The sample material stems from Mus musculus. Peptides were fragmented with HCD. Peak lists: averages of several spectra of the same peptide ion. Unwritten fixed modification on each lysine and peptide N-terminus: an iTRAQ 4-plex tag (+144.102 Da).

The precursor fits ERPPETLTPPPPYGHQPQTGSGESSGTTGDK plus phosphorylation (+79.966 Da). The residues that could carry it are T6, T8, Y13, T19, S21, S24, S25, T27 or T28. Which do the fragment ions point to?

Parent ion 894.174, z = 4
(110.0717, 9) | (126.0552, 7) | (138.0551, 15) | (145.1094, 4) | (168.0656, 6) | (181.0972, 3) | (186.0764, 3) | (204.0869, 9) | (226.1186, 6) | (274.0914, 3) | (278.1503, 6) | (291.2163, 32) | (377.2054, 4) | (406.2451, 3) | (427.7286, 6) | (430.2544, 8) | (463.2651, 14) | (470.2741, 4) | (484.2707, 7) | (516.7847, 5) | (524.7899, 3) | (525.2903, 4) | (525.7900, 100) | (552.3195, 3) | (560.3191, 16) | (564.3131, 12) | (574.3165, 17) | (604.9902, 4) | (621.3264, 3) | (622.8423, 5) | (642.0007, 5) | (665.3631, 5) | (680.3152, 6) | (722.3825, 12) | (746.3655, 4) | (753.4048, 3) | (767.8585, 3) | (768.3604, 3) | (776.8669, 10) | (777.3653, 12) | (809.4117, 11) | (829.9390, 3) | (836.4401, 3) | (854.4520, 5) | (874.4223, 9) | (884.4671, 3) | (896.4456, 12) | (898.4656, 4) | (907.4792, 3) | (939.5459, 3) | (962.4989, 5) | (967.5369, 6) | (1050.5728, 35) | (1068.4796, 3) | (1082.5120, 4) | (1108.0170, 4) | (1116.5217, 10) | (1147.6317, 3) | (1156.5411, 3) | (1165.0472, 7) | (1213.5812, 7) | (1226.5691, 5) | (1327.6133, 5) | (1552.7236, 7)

Placement on T8 fits b6++ at 427.7286, b7++ at 484.2707 and b7 at 967.5369; placement on T6 does not. The observation of y21++ at 1116.5217, y22++ at 1165.0472 and y23++ at 1213.5812 is consistent with T8 and inconsistent with Y13. The observation of y15++ at 776.8669, y21++ at 1116.5217 and y15 at 1552.7236 is consistent with T8 and inconsistent with T19. With the modification at T8, the peptide reads ERPPETLT[Phospho]PPPPYGHQPQTGSGESSGTTGDK.

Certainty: 99%
Fragment assignments:
y1 291.2163
y2 406.2451
y3 463.2651
y4 564.3131
y5 665.3631
y6 722.3825
y7 809.4117
y8 896.4456
y10 1082.5120
y12 1226.5691
y13 1327.6133
y15 1552.7236
y15++ 776.8669
y21++ 1116.5217
y22++ 1165.0472
y23++ 1213.5812
b2 430.2544
b5 753.4048
b5++ 377.2054
b6 854.4520
b6++ 427.7286
b7 967.5369
b7++ 484.2707
y15-H2O++ 767.8585
y15-NH3++ 768.3604
y21-NH3++ 1108.0170
y22-NH3++ 1156.5411
b6-H2O 836.4401
b8-H3PO4 1050.5728
b8-H3PO4++ 525.7900
b9-H3PO4 1147.6317
b9-H3PO4++ 574.3165
b10-H3PO4++ 622.8423
b14-H3PO4++ 829.9390
b15-H3PO4++ 898.4656
b16-H3PO4++ 962.4989
a7 939.5459
internal-QP 226.1186
internal-PPYGHQ 680.3152
immonium H 110.0717
tag ion 145.1094
y15++ iso1 777.3653